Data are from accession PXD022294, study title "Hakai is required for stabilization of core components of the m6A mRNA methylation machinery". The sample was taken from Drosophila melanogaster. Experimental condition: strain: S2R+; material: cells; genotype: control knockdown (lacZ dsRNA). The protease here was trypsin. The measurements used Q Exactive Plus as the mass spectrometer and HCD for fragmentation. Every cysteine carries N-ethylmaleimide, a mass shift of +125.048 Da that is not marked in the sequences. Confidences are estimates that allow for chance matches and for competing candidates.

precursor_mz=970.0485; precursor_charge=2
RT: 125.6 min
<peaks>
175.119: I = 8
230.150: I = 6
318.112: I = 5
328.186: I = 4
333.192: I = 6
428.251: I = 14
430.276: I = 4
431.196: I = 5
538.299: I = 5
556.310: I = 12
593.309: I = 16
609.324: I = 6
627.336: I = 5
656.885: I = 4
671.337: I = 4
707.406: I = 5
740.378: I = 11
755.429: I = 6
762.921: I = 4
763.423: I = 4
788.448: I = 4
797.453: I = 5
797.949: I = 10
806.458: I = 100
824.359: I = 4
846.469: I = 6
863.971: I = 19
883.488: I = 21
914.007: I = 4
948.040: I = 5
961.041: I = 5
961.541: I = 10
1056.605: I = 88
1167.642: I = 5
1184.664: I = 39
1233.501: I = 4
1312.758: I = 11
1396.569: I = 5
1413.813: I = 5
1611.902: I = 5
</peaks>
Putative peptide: IVDPTTKQPISVTEAIAR, 99%
Modifications: none | Theoretical neutral mass: 1938.0786 Da | Matched intensity: 82% | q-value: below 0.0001 | From protein: Short stop, isoform H (shot, A1Z9J3) | Residues: 2337-2354 | Measured neutral mass: 1938.082 Da
Annotated peaks: [(175.119, "y1"), (230.150, "int TK"), (328.186, "b3"), (428.251, "int PTTK"), (430.276, "y4"), (556.310, "int PTTKQ"), (609.324, "b6-H2O"), (627.336, "b6"), (656.885, "y12++"), (707.406, "y13++"), (755.429, "b7"), (797.453, "y15-H2O++"), (797.949, "y15-NH3++"), (806.458, "y15++"), (846.469, "y8"), (863.971, "y16++"), (883.488, "b8"), (961.041, "precursor-H2O++"), (961.541, "precursor-NH3++"), (1056.605, "y10"), (1167.642, "y11-NH3"), (1184.664, "y11"), (1312.758, "y12"), (1413.813, "y13"), (1611.902, "y15")]